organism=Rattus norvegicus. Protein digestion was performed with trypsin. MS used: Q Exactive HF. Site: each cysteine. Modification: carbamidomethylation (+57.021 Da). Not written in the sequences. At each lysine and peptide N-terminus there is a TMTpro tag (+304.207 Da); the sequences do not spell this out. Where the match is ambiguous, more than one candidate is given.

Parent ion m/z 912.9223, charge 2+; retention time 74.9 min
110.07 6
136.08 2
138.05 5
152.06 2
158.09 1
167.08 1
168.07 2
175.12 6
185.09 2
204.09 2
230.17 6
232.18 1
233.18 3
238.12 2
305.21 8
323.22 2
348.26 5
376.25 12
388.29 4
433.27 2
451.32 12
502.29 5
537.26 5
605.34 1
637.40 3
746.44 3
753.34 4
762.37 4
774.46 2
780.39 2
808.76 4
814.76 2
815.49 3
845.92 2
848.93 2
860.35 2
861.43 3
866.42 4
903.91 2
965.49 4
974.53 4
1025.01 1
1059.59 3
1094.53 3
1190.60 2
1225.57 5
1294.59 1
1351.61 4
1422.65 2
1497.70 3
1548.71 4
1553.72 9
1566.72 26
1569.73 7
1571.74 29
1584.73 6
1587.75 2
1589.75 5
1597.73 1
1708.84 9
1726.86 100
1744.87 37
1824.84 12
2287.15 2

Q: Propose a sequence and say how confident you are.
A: AGS[Phospho]MEVLSETSSSR [almost certain]

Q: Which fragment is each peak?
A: y1 +R at 175.12; y5 at 537.26; y7 +SE at 753.34; y8 +L at 866.42; y9 +V at 965.49; y10 +E at 1094.53; y11 +M at 1225.57; b1 +A at 376.25; b2 +G at 433.27; b5 +S[Phospho]ME at 860.35; y1-17 at 158.09; y12-98 at 1294.59; y13-98 at 1351.61; b3-98 at 502.29; b5-98 at 762.37; b7-98 at 974.53; b9-98 at 1190.60; a1 at 348.26; precursor-18(2+) at 903.91; precursor at 1824.84; whole tag at 305.21